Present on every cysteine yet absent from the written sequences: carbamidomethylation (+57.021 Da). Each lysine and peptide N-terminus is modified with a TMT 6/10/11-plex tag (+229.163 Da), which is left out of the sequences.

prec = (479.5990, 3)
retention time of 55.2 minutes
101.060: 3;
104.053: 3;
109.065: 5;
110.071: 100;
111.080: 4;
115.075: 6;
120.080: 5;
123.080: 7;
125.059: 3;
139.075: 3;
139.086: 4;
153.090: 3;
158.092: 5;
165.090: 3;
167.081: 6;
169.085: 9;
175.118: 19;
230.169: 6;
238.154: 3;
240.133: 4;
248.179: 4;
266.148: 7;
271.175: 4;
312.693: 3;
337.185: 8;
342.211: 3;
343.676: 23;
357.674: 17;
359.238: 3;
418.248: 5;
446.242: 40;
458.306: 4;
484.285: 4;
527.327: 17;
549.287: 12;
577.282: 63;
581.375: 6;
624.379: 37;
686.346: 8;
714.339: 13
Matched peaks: y1 175.118 | y3 359.238 | y4 458.306 | y5 527.327 | y6 624.379 | y6++ 312.693 | b2 446.242 | b3 577.282 | b4 714.339 | b4++ 357.674 | y1-NH3 158.092 | y2-NH3 271.175 | y3-NH3 342.211 | a2 418.248 | a3 549.287 | a4 686.346 | internal PS[-18.0106]-CO 139.086 | internal PS[-18.0106] 167.081 | internal S[-18.0106]VA 240.133 | internal VPS[-18.0106] 266.148 | internal PS[-18.0106]VA 337.185 | Imm-M 104.053 | Imm-H 110.071 | tag ion 230.169
Best match: SEMHVPS[-18.0106]VALR, probability 0.90
PTMs: dehydration on S7; Precursor error: -4.0 ppm; Intensity explained: 81%; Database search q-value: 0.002

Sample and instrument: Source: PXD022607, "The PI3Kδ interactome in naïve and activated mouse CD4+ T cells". The biological material was derived from Mus musculus. Conditions of this sample: material: CD4+ T cell blasts; extract: streptavidin affinity purification; mixed: p110δ-AviTag vs control pull-down, unstimulated vs TCR-stimulated. The proteins were cleaved with trypsin. Recorded with HCD fragmentation (instrument: Q Exactive Plus).